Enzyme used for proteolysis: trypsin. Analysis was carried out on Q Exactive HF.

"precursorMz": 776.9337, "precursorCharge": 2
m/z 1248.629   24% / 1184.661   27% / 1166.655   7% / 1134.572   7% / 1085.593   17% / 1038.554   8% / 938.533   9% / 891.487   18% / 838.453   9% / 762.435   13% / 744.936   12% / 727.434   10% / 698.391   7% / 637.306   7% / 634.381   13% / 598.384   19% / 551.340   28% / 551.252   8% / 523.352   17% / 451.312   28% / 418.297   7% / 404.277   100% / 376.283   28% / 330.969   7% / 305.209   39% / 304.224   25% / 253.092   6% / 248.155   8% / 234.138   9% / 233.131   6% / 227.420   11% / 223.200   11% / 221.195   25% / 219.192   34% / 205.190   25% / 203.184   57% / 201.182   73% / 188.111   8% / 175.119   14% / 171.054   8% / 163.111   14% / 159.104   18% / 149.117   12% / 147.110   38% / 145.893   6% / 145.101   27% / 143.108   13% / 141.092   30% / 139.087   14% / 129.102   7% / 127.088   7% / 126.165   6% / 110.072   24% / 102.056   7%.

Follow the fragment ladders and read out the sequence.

For the precursor at m/z 776.9337 in charge state 2+, the neutral mass is 1551.853 Da.

y series, C-terminal end first, starting from the mass of water plus a proton (19.018):
y1 451.312: +432.294 = K(+304.21)
y2 598.384: +147.072 = F
y3 727.434: +129.050 = E
Gap between the last y ion and the whole peptide (MH+): 825.43 = a gap (residues unknown)

The b-ion series, read from the N-terminus, with a start of 1.007 (one proton):
b1 404.277: +403.270 = V with the terminal +304.21
b2 551.340: +147.063 = F
b3 698.391: +147.051 = M(+15.99)

Joining the ladders at b 698.391 and y 727.434: 128.04 = Q

Match = (itraq8)-VFM(ox)QEFK(itraq8), mass (calc.) = 1551.858 Da.

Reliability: highly likely, 95%
Peak annotations: 102.056 (immonium E), 305.209 (intact tag), 376.283 (a1), 404.277 (b1), 451.312 (y1), 523.352 (a2), 551.340 (b2), 598.384 (y2), 634.381 (b3-CH4SO), 698.391 (b3), 727.434 (y3), 744.936 (precursor-CH4SO++), 762.435 (b4-CH4SO), 838.453 (y4-NH3), 891.487 (b5-CH4SO), 1038.554 (b6-CH4SO), 1085.593 (y6-CH4SO)